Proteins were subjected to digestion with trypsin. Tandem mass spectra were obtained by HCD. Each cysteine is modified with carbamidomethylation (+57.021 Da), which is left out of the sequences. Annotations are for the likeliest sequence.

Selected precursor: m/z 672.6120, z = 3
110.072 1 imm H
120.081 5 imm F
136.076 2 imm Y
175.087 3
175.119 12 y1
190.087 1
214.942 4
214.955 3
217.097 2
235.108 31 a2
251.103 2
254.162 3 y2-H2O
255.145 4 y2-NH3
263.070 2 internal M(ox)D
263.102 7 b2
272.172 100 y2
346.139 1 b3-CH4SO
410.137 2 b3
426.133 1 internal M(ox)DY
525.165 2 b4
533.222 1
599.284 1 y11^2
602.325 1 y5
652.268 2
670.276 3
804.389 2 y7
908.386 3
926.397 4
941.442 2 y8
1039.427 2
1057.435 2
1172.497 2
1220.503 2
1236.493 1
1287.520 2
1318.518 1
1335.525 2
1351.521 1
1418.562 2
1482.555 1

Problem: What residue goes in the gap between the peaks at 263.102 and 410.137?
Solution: The residue mass of methionine (M) with oxidation is 147.035, which matches the gap of 147.035.

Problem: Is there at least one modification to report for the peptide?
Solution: Yes. Present: oxidation on M3.

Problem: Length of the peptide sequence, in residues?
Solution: Peptide length = 17 residues.

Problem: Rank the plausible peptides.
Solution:
- DFM(ox)DYMGAQHSDSKDPR, very high

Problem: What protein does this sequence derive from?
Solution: Ribosomal oxygenase 1 (RIOX1, Q9H6W3, Homo sapiens), residues 457 to 473.

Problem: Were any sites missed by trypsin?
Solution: It contains 1, located after K14.